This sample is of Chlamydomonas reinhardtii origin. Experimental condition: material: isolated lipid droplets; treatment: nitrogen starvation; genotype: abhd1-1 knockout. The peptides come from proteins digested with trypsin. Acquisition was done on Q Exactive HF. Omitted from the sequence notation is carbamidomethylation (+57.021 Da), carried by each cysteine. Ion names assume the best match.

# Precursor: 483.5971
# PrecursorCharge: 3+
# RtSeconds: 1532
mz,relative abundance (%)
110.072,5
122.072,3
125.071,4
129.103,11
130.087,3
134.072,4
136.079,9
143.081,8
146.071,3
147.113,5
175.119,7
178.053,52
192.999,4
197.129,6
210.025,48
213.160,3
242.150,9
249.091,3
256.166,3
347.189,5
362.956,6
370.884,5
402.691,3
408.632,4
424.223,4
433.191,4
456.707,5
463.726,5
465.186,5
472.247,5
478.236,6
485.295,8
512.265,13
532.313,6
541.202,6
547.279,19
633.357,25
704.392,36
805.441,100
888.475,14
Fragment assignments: 147.11 y1 +K, 347.19 y3 +AE, 532.31 y5 +GK, 633.36 y6 +T, 704.39 y7 +A, 805.44 y8 +T, 512.27 y10^2 +AM[Oxidation], 143.08 b2 +AA, 242.15 b3 +V, 129.10 y1-18, 130.09 y1-17, 888.48 y9-64, 125.07 b2-18, 213.16 int(VL), 249.09 int(M[Oxidation]T), 256.17 int(LAA)
Putative IDs: {"AAVLAAM[Oxidation]TATGKAEK": "99%"}
Chemical formula: C61H109N17O21S | Theoretical neutral mass: 1447.7705 Da | Cleavages seen: 9 of 14 | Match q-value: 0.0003 | Protein: Long-chain-fatty-acid--CoA ligase (CHLRE_03g182050v5, A8JH58) | Protein positions: 587-601 | Organism: Chlamydomonas reinhardtii